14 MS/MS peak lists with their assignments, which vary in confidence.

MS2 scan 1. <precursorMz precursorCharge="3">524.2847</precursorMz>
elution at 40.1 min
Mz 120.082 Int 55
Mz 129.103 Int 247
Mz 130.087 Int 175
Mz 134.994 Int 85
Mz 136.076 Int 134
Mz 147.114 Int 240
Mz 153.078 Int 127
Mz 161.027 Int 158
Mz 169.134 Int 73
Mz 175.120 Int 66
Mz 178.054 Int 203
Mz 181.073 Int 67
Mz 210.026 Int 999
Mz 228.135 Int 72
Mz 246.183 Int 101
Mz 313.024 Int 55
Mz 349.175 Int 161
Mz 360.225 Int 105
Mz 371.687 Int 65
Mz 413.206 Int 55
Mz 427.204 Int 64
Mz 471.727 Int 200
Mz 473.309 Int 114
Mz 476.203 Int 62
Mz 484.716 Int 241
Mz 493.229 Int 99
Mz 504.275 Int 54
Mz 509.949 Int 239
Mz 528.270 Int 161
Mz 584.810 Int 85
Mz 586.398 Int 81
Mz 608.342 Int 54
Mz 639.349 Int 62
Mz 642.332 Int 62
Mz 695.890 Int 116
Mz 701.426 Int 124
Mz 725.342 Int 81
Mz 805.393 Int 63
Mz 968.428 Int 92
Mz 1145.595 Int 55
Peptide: (+43.01)-HLREYQDLLNVK, probability 0.85
Assignments: 129.103: y1-H2O, 484.716: b7-NH3^2, 147.114: y1, 130.087: y1-NH3, 136.076: immonium Y, 153.078: a1, 701.426: y6, 695.890: y11^2, 473.309: y4, 360.225: y3, 246.183: y2, 493.229: b7^2, 968.428: b7-NH3, 725.342: b5-NH3, 586.398: y5, 181.073: b1, 371.687: b5^2, 427.204: b6-NH3^2, 639.349: y10^2

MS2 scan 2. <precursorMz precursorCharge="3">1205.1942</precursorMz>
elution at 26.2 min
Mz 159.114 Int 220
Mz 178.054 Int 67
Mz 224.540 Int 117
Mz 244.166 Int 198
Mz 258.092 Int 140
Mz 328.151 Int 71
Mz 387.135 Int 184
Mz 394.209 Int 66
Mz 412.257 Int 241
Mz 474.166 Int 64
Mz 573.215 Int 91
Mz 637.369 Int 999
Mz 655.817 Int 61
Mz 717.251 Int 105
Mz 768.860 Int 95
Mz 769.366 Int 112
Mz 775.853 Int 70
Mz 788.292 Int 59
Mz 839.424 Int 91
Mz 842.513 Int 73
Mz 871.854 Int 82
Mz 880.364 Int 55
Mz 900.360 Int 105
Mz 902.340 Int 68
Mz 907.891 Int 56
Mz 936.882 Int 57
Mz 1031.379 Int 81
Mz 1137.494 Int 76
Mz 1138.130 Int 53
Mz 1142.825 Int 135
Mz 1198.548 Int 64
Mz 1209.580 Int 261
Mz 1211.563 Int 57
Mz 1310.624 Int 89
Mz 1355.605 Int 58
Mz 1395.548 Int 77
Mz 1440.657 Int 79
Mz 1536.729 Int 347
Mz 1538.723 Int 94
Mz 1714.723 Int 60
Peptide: SVPC(+57.02)ESN(+0.98)EANEANEANKTMPETPTGDSDPQPAPK, probability 0.45; alternatively SVPC(+57.02)ESNEAN(+0.98)EANEANKTMPETPTGDSDPQPAPK, probability 0.20; alternatively SVPC(+57.02)ESNEANEANEANKTMPETPTGDSDPQPAPK selected as M+1, probability 0.15; alternatively SVPC(+57.02)ESNEANEANEAN(+0.98)KTMPETPTGDSDPQPAPK, probability 0.05
Deamidation and a 13C precursor both add about 1 Da.
Assignments (top candidate): 637.369: y6, 1536.729: y15, 1209.580: y12, 412.257: y4, 159.114: a2, 244.166: y2, 387.135: int PC(+57.02)E, 258.092: int PC(+57.02), 769.366: y15^2 13C, 768.860: y15^2, 573.215: int PTGDSD, 839.424: y8, 1310.624: y13, 328.151: int PET, 394.209: int PQPA, 474.166: int PC(+57.02)ES, 1198.548: y23^2, 655.817: y13^2

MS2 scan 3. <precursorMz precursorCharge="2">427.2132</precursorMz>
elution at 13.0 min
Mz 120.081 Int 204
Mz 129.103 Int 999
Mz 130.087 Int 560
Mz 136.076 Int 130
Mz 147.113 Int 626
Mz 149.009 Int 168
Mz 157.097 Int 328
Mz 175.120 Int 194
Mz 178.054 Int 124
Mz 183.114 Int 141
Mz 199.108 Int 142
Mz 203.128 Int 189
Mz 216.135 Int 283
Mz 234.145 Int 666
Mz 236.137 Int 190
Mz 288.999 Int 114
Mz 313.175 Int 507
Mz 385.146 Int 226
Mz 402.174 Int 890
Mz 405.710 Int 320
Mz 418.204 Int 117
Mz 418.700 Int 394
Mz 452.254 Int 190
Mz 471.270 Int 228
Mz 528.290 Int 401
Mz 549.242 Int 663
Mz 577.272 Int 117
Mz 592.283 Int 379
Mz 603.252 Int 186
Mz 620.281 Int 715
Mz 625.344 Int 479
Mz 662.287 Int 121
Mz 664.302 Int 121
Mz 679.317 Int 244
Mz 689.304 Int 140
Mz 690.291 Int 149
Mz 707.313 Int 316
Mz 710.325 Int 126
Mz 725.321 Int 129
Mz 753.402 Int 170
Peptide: (+43.01)-RSDFASK, probability 0.85
Assignments: 129.103: y1-H2O, 402.174: b3, 620.281: b5, 234.145: y2, 549.242: b4, 147.113: y1, 130.087: y1-NH3, 418.700: precursor-NH3^2, 592.283: a5, 707.313: b6, 216.135: y2-H2O, 679.317: a6, 385.146: b3-NH3, 120.081: immonium F, 452.254: y4, 603.252: b5-NH3, 690.291: b6-NH3, 689.304: b6-H2O, 418.204: precursor-H2O^2

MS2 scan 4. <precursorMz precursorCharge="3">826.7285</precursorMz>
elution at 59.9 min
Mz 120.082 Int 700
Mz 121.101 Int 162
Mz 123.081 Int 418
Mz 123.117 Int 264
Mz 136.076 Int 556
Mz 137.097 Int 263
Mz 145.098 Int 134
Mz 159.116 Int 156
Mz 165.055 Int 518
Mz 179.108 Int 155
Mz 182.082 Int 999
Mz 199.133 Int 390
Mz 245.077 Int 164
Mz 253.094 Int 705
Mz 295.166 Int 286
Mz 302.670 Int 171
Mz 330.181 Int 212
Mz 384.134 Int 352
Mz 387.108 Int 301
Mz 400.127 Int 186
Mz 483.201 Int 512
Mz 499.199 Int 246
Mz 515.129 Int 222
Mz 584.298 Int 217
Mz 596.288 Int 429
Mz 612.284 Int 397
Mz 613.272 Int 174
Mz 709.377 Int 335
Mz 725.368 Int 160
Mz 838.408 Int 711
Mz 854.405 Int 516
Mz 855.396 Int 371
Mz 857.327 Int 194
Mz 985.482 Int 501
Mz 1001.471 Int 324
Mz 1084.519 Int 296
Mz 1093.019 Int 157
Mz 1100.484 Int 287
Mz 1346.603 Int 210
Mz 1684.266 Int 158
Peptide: DHMVLLEFVTAAGITHGM(+15.99)DELY, probability 0.70; alternatively DHMVLLEFVTAAGITH(+15.99)GMDELY, probability 0.15
Localization is not certain.
Assignments (top candidate): 182.082: y1, 838.408: b7, 253.094: b2, 120.082: immonium F, 136.076: immonium Y, 483.201: b4, 985.482: b8, 596.288: b5, 384.134: b3, 709.377: b6, 295.166: y2, 584.298: b10-H2O^2, 245.077: int DE

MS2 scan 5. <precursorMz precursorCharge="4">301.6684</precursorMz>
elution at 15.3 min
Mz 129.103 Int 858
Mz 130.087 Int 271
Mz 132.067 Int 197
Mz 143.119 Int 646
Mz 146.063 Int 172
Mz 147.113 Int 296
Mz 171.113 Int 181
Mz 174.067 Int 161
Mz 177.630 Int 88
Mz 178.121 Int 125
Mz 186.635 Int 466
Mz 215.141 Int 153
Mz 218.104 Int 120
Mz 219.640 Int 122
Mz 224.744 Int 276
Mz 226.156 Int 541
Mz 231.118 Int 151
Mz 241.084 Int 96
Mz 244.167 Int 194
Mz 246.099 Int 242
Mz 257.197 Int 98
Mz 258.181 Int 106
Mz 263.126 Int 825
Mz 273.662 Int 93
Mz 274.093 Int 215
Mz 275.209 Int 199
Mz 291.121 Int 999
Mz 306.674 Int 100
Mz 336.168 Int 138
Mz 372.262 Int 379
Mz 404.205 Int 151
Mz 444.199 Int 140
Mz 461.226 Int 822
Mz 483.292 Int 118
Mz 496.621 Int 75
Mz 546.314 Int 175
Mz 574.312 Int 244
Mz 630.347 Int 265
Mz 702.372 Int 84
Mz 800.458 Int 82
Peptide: HH(+15.99)LGLEEPKK, probability 0.40; alternatively H(+15.99)HLGLEEPKK, probability 0.35
Localization is not certain.
Assignments (top candidate): 291.121: b2, 129.103: y1-H2O, 263.126: a2, 461.226: b4, 143.119: int LG-CO, 226.156: int PK, 186.635: y3^2, 372.262: y3, 147.113: y1, 130.087: y1-NH3, 630.347: y5, 574.312: b5, 275.209: y2, 171.113: int LG, 546.314: a5, 146.063: b2^2, 231.118: b4^2, 404.205: b3, 178.121: y3-NH3^2, 483.292: y4-H2O, 258.181: y2-NH3, 306.674: y5-H2O^2, 257.197: y2-H2O, 800.458: y7

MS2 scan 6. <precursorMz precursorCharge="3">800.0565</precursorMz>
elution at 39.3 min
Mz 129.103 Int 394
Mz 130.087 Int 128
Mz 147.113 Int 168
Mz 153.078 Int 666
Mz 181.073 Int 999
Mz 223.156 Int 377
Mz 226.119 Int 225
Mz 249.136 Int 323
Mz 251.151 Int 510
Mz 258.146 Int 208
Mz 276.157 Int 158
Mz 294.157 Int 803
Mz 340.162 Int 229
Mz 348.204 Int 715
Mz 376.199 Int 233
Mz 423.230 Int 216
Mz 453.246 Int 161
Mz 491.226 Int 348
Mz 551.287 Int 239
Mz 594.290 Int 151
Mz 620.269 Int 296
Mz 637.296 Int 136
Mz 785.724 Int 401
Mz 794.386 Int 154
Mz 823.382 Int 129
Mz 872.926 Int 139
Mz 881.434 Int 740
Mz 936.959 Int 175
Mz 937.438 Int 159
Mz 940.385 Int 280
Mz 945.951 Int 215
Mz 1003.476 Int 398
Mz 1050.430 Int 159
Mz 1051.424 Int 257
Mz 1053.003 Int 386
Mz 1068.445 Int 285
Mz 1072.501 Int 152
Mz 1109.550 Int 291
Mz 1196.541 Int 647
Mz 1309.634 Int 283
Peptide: (+43.01)-HLVDEPQNLIKQNC(+57.02)DQFEK, probability 0.85
Assignments: 181.073: b1, 294.157: b2, 881.434: y14^2, 153.078: a1, 1196.541: y9, 1003.476: y16^2, 129.103: y1-H2O, 1053.003: y17^2, 1109.550: y18^2, 1068.445: y8, 1309.634: y10, 940.385: y7, 1051.424: y8-NH3, 551.287: y4, 340.162: int PQN, 226.119: int PQ, 423.230: y3, 945.951: y15^2, 258.146: y2-H2O, 936.959: y15-H2O^2, 147.113: y1, 453.246: int PQNL, 1050.430: y8-H2O, 937.438: y15-NH3^2, 276.157: y2, 794.386: precursor-NH3^3, 1072.501: b9-NH3, 872.926: y14-NH3^2, 637.296: b5, 130.087: y1-NH3

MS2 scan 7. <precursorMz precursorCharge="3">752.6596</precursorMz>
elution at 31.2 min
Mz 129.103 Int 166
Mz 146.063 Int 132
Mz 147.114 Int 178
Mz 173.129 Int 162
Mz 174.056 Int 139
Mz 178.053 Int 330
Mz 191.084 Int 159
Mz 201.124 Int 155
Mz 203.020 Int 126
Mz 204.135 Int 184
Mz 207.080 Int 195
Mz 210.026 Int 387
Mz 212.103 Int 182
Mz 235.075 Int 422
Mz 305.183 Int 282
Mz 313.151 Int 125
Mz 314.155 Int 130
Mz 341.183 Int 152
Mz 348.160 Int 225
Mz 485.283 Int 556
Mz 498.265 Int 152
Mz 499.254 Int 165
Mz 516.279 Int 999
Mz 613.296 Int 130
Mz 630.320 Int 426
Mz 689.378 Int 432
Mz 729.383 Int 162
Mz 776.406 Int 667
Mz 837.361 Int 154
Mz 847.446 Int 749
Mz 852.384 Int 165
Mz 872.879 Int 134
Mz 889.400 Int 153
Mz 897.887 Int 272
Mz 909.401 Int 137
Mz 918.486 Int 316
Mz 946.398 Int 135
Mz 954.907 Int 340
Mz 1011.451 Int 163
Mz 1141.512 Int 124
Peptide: M(+15.99)SLNGQRGEC(+57.02)W(+31.99)C(+57.02)VNPNTGK, probability 0.80
Assignments: 516.279: y5, 630.320: y6, 235.075: b2, 954.907: y16^2, 305.183: y3, 897.887: y15^2, 348.160: b3, 207.080: a2, 204.135: y2, 212.103: int NP, 147.114: y1, 129.103: y1-H2O, 499.254: y5-NH3, 1011.451: y17^2, 173.129: int SL-CO, 201.124: int SL, 498.265: y5-H2O, 946.398: y16-NH3^2, 613.296: y6-NH3, 313.151: int PNT

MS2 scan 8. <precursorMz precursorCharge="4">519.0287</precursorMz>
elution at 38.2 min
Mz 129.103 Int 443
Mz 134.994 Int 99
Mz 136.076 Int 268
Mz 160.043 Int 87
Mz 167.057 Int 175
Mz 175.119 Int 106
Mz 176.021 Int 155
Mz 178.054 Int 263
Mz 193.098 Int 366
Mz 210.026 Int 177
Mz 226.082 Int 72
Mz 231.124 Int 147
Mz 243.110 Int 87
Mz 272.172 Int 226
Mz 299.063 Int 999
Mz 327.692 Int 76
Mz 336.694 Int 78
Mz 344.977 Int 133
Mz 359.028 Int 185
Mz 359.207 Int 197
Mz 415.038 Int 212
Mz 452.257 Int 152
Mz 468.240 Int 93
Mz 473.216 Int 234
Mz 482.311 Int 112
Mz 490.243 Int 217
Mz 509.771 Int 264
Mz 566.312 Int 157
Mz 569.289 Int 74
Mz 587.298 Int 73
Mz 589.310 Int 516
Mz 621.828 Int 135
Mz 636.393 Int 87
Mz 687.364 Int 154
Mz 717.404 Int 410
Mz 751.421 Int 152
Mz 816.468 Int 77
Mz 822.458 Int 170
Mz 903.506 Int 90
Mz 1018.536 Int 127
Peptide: GYKHTLNQIDSVKVW(+31.99)PR, probability 0.90
Assignments: 589.310: y4, 717.404: y5, 193.098: a2, 136.076: immonium Y, 509.771: y8^2, 473.216: y3-NH3, 272.172: y2, 490.243: y3, 359.207: y5^2, 566.312: y9^2, 687.364: y11^2, 452.257: y7^2, 621.828: y10-NH3^2, 1018.536: y8, 175.119: y1, 468.240: b4-H2O, 903.506: y7, 243.110: int NQ, 816.468: y6, 569.289: b5-H2O, 587.298: b5

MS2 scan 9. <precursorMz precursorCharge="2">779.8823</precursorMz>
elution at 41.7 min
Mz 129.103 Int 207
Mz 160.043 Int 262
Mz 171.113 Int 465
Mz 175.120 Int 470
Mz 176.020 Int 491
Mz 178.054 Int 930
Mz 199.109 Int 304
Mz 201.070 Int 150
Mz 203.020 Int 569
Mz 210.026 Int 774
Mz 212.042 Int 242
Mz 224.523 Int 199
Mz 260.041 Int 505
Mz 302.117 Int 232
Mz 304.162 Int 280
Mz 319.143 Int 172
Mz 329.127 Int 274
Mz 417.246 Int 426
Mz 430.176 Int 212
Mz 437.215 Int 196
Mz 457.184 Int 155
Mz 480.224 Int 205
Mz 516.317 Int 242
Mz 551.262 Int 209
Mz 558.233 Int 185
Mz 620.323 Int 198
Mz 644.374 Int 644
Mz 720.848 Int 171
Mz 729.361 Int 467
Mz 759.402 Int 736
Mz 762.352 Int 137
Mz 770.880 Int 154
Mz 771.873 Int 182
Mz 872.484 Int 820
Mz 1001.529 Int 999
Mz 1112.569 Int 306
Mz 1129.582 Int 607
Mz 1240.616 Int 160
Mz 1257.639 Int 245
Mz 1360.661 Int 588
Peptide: TPCQQELDQVLER, probability 0.99
Assignments: 1001.529: y8, 872.484: y7, 759.402: y6, 644.374: y5, 1129.582: y9, 1360.661: y11, 175.120: y1, 729.361: y12^2, 171.113: a2, 417.246: y3, 1112.569: y9-NH3, 199.109: b2, 304.162: y2, 329.127: int PCQ, 1257.639: y10, 516.317: y4, 302.117: b3, 430.176: b4, 620.323: y10-H2O^2, 558.233: b5, 720.848: y12-NH3^2, 1240.616: y10-NH3, 457.184: int PCQQ, 770.880: precursor-H2O^2, 201.070: int PC

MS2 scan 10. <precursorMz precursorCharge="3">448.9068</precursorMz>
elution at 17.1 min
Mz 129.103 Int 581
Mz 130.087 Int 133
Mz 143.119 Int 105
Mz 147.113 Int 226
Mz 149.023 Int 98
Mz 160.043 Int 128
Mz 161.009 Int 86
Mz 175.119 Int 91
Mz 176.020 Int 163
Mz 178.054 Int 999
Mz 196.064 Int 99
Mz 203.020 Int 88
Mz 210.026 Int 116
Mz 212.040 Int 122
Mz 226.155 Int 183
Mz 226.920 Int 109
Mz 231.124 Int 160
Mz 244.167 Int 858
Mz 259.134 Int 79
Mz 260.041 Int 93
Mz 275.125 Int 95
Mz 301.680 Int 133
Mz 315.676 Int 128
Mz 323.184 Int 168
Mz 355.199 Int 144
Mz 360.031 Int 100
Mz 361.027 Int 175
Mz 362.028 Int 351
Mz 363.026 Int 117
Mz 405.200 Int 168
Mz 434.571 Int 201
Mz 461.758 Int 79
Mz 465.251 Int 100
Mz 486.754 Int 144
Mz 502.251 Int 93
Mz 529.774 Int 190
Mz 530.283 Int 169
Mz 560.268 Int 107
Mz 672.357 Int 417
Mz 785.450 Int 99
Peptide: (+43.01)-GGKHHLGLEEPK, probability 0.80
Assignments: 244.167: y2, 129.103: y1-H2O, 672.357: y6, 147.113: y1, 226.155: y2-H2O, 530.283: y9^2, 405.200: b4-H2O, 323.184: int GKH, 486.754: b9^2, 355.199: y3-H2O, 130.087: y1-NH3, 560.268: b5, 785.450: y7, 502.251: y4, 461.758: y8^2

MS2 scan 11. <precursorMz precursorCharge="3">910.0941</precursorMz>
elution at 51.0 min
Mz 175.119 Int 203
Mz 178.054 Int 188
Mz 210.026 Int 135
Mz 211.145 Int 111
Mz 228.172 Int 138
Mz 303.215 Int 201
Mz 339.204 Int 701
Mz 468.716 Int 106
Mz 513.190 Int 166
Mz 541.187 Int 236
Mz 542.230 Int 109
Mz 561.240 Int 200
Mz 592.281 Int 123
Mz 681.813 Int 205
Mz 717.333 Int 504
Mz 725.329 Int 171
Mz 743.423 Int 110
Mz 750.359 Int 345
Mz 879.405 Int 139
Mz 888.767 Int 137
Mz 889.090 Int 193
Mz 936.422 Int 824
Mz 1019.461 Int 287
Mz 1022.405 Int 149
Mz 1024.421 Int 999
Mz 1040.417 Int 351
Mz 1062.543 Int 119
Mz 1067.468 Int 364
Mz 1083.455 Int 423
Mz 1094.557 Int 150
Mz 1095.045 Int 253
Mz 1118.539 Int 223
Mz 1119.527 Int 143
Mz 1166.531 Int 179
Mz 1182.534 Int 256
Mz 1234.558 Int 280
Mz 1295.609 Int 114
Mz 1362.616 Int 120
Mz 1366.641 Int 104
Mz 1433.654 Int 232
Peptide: C(+39.99)YPHPGSELPLQALVM(+15.99)GEGTC(+57.02)EKR, probability 0.70
Assignments: 1024.421: b9, 936.422: y8, 339.204: int PLQ, 717.333: b13^2, 1083.455: y9, 750.359: y6, 1019.461: y9-CH4SO, 1234.558: b11, 1182.534: y10, 541.187: b4, 1433.654: b13, 681.813: b12^2, 175.119: y1, 303.215: y2, 561.240: b10^2, 513.190: a4, 879.405: y7, 1362.616: b12, 1295.609: y11, 211.145: int LP, 542.230: y9^2, 468.716: y8^2, 1366.641: y12

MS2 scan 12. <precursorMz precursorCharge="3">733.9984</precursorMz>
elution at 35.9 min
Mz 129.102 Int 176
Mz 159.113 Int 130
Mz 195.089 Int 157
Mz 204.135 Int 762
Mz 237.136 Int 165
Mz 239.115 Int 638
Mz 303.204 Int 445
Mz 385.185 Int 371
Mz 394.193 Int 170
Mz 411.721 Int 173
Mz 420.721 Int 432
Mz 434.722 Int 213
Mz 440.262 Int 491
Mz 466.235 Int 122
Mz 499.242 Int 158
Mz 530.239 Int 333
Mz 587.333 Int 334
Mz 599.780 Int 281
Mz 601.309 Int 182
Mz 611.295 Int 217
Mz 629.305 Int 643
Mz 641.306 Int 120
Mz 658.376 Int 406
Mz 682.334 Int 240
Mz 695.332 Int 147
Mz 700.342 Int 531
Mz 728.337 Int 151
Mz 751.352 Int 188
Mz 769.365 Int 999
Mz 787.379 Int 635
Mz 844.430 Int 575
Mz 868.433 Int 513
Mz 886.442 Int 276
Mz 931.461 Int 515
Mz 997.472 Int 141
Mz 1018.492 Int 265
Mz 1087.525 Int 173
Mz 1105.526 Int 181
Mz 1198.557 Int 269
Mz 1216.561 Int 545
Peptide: SHEEIEPGSQ(+0.98)SSSGSLPWER, probability 0.55
Assignments: 844.430: y7, 1216.561: y11-H2O, 931.461: y8, 1018.492: y9, 1105.526: y10, 1087.525: y10-H2O, 466.235: y8^2

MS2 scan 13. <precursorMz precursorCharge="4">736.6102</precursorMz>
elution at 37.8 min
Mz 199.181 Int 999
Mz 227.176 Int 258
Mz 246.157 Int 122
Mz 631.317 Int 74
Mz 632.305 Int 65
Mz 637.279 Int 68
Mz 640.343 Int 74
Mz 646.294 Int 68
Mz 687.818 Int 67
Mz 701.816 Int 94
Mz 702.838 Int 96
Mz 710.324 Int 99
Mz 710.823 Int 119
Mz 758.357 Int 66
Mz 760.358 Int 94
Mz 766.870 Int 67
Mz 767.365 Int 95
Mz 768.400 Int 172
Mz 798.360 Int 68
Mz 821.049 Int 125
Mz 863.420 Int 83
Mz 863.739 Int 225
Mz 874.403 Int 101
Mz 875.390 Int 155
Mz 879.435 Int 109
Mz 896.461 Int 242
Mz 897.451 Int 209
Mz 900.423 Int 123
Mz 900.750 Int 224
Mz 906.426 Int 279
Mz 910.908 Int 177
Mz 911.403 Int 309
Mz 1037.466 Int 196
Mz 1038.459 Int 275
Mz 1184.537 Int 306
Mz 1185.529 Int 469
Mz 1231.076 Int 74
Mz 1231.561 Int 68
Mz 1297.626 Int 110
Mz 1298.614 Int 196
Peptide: LIQGAPTIRGDPEC(+57.02)HLFYN(+0.98)EQQEAR, probability 0.85
Assignments: 199.181: a2, 1185.529: y9, 911.403: y14^2, 906.426: y23^3, 1038.459: y8, 227.176: b2, 863.739: y22^3, 1298.614: y10, 875.390: y7, 821.049: y20^3, 246.157: y2, 760.358: y6, 631.317: y5, 1231.076: y20^2, 640.343: int PTIRGD, 798.360: y12^2, 637.279: int PEC(+57.02)HL

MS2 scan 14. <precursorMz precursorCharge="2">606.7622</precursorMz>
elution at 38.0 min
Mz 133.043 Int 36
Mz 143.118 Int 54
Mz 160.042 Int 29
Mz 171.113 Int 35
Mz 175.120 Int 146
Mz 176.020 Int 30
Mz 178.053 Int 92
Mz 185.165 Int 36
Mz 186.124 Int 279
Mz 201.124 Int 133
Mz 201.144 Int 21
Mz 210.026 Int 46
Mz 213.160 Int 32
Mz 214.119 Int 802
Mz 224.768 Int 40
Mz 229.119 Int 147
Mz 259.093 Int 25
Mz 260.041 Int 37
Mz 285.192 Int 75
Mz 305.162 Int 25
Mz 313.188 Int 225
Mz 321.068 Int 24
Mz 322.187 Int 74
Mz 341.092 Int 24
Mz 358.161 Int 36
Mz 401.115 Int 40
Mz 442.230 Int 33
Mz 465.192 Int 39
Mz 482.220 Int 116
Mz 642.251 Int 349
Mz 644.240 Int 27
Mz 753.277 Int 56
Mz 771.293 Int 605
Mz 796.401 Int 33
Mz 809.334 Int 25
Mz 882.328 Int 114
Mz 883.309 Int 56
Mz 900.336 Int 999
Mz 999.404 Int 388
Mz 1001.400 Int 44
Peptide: (+43.01)-GIVEEC(+57.02)C(+57.02)FR, probability 0.85
Assignments: 900.336: y6, 214.119: b2, 771.293: y5, 999.404: y7, 642.251: y4, 186.124: a2, 313.188: b3, 229.119: int VE, 175.120: y1, 201.124: int VE-CO, 482.220: y3, 882.328: y6-H2O, 285.192: a3, 322.187: y2, 753.277: y5-H2O, 883.309: y6-NH3, 465.192: y3-NH3, 358.161: int VEE, 185.165: int IV-CO, 133.043: immonium C(cam), 442.230: b4, 213.160: int IV, 259.093: int EE, 305.162: y2-NH3, 321.068: int C(+57.02)C(+57.02)

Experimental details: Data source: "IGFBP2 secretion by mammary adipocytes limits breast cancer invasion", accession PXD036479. Material from Homo sapiens was analysed. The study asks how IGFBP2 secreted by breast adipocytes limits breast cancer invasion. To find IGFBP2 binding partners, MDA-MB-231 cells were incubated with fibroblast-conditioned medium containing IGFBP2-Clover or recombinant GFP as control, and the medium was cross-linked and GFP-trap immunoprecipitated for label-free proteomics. Recorded for this sample: material: conditioned medium; extract: GFP-trap immunoprecipitation after DTBP cross-linking. For digestion, trypsin was used. Instrument and fragmentation method: Q Exactive HF, HCD.